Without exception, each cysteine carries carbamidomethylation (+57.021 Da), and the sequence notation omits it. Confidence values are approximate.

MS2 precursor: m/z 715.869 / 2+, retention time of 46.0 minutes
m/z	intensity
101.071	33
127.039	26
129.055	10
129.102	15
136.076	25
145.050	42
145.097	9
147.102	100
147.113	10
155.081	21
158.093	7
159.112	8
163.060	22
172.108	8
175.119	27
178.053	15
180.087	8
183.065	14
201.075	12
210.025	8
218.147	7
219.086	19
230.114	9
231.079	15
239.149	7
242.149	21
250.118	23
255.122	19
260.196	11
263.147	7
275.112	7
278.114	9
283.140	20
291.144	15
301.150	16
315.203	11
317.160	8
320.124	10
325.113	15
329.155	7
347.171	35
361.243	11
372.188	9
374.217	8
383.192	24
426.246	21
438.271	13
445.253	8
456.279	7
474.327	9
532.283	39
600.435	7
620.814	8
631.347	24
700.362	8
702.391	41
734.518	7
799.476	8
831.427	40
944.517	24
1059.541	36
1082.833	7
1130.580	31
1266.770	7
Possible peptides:
* ATQADLEAVSAGAAR [confident]
Chemical formula: C58H99N19O23
Matched intensity: 36%
Cleavages seen: 10 of 14
From protein: Uncharacterized protein (CHLRE_10g430700v5, A0A2K3D9U8)
Position in protein: 2529-2543
Identified fragments:
immonium Q: 101.071
a_2: 145.097
b_2-H2O: 155.081
y_1-NH3: 158.093
y_1: 175.119
b_3-H2O: 283.140
b_3: 301.150
b_4: 372.188
y_4: 374.217
y_5: 445.253
y_6: 532.283
y_13-H2O++: 620.814
y_7: 631.347
y_8: 702.391
y_9: 831.427
y_10: 944.517
y_11: 1059.541
y_12: 1130.580

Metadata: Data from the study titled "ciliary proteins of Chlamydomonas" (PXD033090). This one is from Chlamydomonas reinhardtii. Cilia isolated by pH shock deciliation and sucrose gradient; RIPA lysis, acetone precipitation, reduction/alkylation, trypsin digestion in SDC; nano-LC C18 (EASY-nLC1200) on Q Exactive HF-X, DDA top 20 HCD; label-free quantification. Experimental condition: strain: 21gr (CC-1690, mt+); genotype: wild type; material: cilia. The digest was prepared with trypsin. Fragmentation mode: HCD.